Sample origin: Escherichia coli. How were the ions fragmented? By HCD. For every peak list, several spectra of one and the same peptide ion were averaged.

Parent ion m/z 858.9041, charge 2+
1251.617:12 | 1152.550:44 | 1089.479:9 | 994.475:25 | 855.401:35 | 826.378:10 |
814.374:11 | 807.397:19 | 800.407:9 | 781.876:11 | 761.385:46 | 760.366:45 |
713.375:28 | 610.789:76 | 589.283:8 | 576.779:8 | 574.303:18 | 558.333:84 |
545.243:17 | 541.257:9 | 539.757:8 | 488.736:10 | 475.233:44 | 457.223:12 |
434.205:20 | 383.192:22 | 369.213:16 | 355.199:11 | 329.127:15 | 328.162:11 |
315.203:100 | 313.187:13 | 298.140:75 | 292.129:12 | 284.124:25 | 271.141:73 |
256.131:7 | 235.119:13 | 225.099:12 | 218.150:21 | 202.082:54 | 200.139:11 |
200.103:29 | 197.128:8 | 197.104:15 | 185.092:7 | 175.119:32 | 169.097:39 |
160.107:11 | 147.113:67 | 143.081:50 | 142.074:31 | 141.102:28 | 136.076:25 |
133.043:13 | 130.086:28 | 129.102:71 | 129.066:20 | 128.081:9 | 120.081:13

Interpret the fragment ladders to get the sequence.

The precursor ion at m/z 858.9041 carries charge 2+, so its neutral mass is 1715.794 Da.

y ions read from the C-terminal end; the starting point is water plus a proton (19.018):
y1 147.113: +128.095 = K
y2 218.150: +71.037 = A
y3 315.203: +97.053 = P
y 475.233: +160.030 = maybe C + G; order not shown
y 574.303: +99.070 = V
y 760.366: +186.063 = maybe W, or A + D, or E + G; order not shown
y 994.475: +234.109 = maybe A + Y, or F + S, or H + P; order not shown
y 1152.550: +158.075 = maybe A + S, or G + T; order not shown
y 1251.617: +99.067 = V
Going from the last y ion to the whole peptide (MH+): 465.18 = residues not identified by this step

Reading from the N-terminal end, the b series starts at a proton (1.007):
b2 143.081: +142.074 = a mass that would fit A + A
b3 271.141: +128.060 = Q

Given the precursor mass, the b ion at 271.141 and the y ion at 1251.617 break bonds that are 195.05 apart: Y(+31.99)

Sequence with mass gaps: (142.074 Da)QY[+31.9898]V(158.075 Da)(234.109 Da)(186.063 Da)V(160.030 Da)PAK.

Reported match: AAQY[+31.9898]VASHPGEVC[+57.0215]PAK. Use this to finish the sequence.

- AA: calculated 142.074, observed 142.074
- AS: calculated 158.069, observed 158.075
- HP: calculated 234.112, observed 234.109
- GE: calculated 186.064, observed 186.063
- C[+57.0215]: calculated 160.031, observed 160.030
Whole peptide: calculated 1715.794 Da, measured 1715.794.

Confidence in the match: confident
Fragment matches:
| m/z | ion |
|---|---|
| 315.20 | y3 |
| 271.14 | b3 |
| 129.10 | y1-H2O |
| 147.11 | y1 |
| 143.08 | b2 |
| 760.37 | y7 |
| 1152.55 | y11 |
| 475.23 | y4 |
| 130.09 | y1-NH3 |
| 284.12 | int. PGE |
| 136.08 | immonium Y |
| 994.48 | y9 |
| 383.19 | int. PGEV |
| 218.15 | y2 |
| 574.30 | y5 |
| 329.13 | int. C[+57.0215]PA |
| 133.04 | immonium C(cam) |
| 457.22 | y4-H2O |
| 1251.62 | y12 |
| 814.37 | y15-H2O 2+ |
| 200.14 | y2-H2O |
| 488.74 | y9-H2O 2+ |
| 541.26 | y10 2+ |
| 576.78 | y11 2+ |